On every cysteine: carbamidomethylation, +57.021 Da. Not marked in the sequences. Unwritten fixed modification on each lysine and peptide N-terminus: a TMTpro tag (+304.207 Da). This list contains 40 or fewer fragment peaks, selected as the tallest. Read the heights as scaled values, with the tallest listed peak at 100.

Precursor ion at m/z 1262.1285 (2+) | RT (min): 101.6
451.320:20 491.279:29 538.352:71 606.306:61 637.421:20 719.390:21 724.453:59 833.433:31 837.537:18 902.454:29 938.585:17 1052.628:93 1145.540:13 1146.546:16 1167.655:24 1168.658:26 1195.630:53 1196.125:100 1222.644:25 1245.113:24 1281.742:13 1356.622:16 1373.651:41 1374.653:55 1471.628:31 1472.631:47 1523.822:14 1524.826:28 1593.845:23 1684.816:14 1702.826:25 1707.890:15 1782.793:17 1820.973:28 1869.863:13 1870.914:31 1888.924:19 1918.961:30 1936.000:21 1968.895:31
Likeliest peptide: ADDLNS[Phospho]NELDNTLSVSK
How sure: 0.99
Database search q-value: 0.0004; Taxon: Plasmodium falciparum; Precursor neutral mass: 2522.242 Da
Fragment annotation:
ion	m/z
y1	451.320
b2	491.279
y2	538.352
b3	606.306
y3	637.421
b4	719.390
y4	724.453
b5	833.433
y5	837.537
b6-H3PO4	902.454
y6	938.585
y7	1052.628
b8-H3PO4	1145.540
b8-H3PO4+i	1146.546
y8	1167.655
y8+i	1168.658
b10-H3PO4	1373.651
b10-H3PO4+i	1374.653
b10	1471.628
b10+i	1472.631
y11	1523.822

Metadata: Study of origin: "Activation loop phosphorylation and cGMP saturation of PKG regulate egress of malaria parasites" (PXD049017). The material is from Plasmodium falciparum 3D7. Experimental condition: strain: 3D7; material: schizonts; treatment: compound 2 for 2 h then washout for 15 min; extract: phosphopeptides (SMOAC TiO2 and Fe-NTA), high pH reversed-phase fraction; tmt mix: PKG-GFP control, pkg T695A and pkg T695E lines (rapamycin treated), 3 biological x 2 technical replicates; fraction: 4. Proteins were digested with trypsin. Spectra from Orbitrap Eclipse, fragmentation method CID.